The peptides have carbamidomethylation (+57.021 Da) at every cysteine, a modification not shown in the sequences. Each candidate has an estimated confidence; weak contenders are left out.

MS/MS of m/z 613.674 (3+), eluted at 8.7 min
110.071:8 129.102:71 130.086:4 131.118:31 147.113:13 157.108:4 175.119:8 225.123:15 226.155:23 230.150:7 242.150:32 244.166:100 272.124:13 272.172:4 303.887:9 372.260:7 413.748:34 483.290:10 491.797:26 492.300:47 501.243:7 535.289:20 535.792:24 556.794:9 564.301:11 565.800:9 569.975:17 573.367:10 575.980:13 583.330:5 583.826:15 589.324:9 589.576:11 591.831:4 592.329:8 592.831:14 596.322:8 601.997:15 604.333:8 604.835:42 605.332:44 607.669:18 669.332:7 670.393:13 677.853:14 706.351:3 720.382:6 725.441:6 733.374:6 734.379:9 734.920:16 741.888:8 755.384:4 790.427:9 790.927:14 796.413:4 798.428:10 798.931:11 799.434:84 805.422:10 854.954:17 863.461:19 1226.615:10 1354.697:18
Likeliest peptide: LQEEQRKQENALKPK
P(correct): 99%
Elemental formula: C78H135N25O26
Matched intensity: 47%
Bond coverage: 7 of 14
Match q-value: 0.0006
Protein: Large ribosomal subunit protein mL52 (MRPL52, Q86TS9)
Protein positions: 98-112
Taxon: Homo sapiens
Residues the ladder does not order: Q5-L12
What each peak is: 244.166 = y(2), 799.434 = y(13)++, 129.102 = y(1)-H2O, 242.150 = b(2), 226.155 = y(2)-H2O, 863.461 = y(14)++, 607.669 = precursor-H2O+++, 854.954 = y(14)-NH3++, 734.920 = y(12)++, 225.123 = b(2)-NH3, 790.927 = y(13)-NH3++, 575.980 = y(14)+++, 670.393 = y(11)++, 147.113 = y(1), 798.931 = b(13)++ isotope, 798.428 = b(13)++, 734.379 = b(12)++, 790.427 = y(13)-H2O++, 372.260 = y(3), 669.332 = b(11)-NH3++, 130.086 = y(1)-NH3

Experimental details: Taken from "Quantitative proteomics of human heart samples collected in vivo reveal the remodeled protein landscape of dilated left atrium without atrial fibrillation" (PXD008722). Material from Homo sapiens was analysed. Sample conditions: material: right atrium biopsy; clinical group: mitral valve regurgitation; fraction: 7. Digested with trypsin. Spectra from Q Exactive, fragmentation method HCD.